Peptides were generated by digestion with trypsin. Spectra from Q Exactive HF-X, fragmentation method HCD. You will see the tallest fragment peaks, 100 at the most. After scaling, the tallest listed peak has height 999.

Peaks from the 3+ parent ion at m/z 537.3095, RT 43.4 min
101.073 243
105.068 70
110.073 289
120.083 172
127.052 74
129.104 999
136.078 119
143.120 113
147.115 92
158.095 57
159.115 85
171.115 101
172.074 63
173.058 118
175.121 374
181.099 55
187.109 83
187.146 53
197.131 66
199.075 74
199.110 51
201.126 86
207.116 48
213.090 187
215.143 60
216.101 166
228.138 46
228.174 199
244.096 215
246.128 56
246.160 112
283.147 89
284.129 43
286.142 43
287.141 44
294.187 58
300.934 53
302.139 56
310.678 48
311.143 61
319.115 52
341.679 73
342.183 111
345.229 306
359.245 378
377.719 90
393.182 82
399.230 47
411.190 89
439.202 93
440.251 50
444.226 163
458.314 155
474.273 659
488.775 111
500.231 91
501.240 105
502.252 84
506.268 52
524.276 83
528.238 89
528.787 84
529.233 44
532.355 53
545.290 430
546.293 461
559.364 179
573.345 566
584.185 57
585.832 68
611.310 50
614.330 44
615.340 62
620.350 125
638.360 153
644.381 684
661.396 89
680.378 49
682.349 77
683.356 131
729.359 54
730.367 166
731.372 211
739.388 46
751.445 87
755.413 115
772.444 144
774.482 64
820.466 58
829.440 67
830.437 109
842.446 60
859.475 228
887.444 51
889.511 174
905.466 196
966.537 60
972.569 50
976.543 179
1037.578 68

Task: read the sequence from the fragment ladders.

Precursor: m/z 537.3095; charge: 3+; neutral mass: 1608.907 Da.

y series from the C-terminal end, starting value H2O + H+ (19.018):
y1 175.121: +156.103 = R
y2 246.160: +71.039 = A
y3 359.245: +113.085 = L/I
y4 474.273: +115.028 = D
y5 573.345: +99.072 = V
y6 644.381: +71.036 = A
y7 772.444: +128.063 = Q
y8 859.475: +87.031 = S
y9 972.569: +113.094 = L/I
Interval from the last y ion to the full peptide (MH+): 637.34 = an unread stretch

b ladder (N-terminus first), start = proton (1.007):
b2 228.174: +227.167 = possibly K + V (order not shown)
b ion 638.360: +410.186 = an unread stretch
b ion 751.445: +113.085 = L/I
b ion 966.537: +215.092 = possibly N + T, or Q + S (order not shown)
b ion 1037.578: +71.041 = A

What the steps support is {227.167}{410.186}LSQAVDLAR; they leave the rest open. L stands for leucine or isoleucine, which have the same mass.

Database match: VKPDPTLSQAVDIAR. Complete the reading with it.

227.167 Da is VK, whose residues add up to 227.163.
410.186 Da is PDPT, whose residues add up to 410.180.
Peptide mass: 1608.884 Da (calculated).

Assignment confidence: 99%
Interpreted peaks:
m/z 175.121: y1
m/z 246.160: y2
m/z 359.245: y3
m/z 474.273: y4
m/z 573.345: y5
m/z 644.381: y6
m/z 772.444: y7
m/z 859.475: y8
m/z 972.569: y9
m/z 585.832: y11++
m/z 228.174: b2
m/z 638.360: b6
m/z 751.445: b7
m/z 966.537: b9
m/z 1037.578: b10
m/z 158.095: y1-NH3
m/z 755.413: y7-NH3
m/z 377.719: y7-H2O++
m/z 842.446: y8-NH3
m/z 620.350: b6-H2O
m/z 310.678: b6-H2O++
m/z 820.466: b8-H2O
m/z 286.142: internal AVD
m/z 287.141: internal SQA
m/z 399.230: internal PTLS
m/z 411.190: internal PDPT
m/z 524.276: internal PDPTL
m/z 611.310: internal PDPTLS
m/z 101.073: immonium Q